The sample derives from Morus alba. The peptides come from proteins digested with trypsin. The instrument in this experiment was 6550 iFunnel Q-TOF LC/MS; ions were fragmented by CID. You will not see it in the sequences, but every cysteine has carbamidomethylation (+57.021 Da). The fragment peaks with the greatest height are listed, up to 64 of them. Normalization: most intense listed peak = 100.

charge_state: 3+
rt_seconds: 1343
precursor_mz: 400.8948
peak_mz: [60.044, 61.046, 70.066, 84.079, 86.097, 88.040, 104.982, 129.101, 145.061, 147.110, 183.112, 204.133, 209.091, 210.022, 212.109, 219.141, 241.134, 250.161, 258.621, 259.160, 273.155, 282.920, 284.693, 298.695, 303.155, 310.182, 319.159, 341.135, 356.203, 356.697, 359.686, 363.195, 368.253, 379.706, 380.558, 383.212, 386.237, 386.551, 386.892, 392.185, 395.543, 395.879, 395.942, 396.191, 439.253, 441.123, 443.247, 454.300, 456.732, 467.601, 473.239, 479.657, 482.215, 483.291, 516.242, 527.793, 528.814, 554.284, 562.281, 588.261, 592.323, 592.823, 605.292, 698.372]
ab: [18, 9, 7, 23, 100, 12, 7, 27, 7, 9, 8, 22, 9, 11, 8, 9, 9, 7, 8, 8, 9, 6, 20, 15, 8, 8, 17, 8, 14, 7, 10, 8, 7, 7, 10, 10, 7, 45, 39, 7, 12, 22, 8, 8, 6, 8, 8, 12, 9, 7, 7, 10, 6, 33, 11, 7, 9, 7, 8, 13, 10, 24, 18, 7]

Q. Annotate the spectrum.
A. 147.110 is y1 | 204.133 is y2 | 319.159 is y3 | 605.292 is y5 | 359.686 is y6 2+ | 528.814 is y9 2+ | 145.061 is b2 | 273.155 is b3 | 483.291 is b5 | 298.695 is b6 2+ | 356.203 is b7 2+ | 129.101 is y1-H2O | 473.239 is y4-NH3 | 588.261 is y5-NH3 | 60.044 is a1 | 439.253 is internal PLLD | 70.066 is imm(P) | 86.097 is imm(L/I) | 88.040 is imm(D)

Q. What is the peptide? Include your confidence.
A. SGKPLLDK(carb)DGK
Est. probability: 90%
Not ruled out: n/a

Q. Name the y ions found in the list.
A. y1, y2, y3, y5, y6 and y9.

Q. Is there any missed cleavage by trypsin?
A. No site was missed.

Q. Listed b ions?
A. b2, b3, b5, b6 and b7.

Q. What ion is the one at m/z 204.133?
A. That peak, m/z 204.133, is y2: the last 2 residues (GK), charge 1+.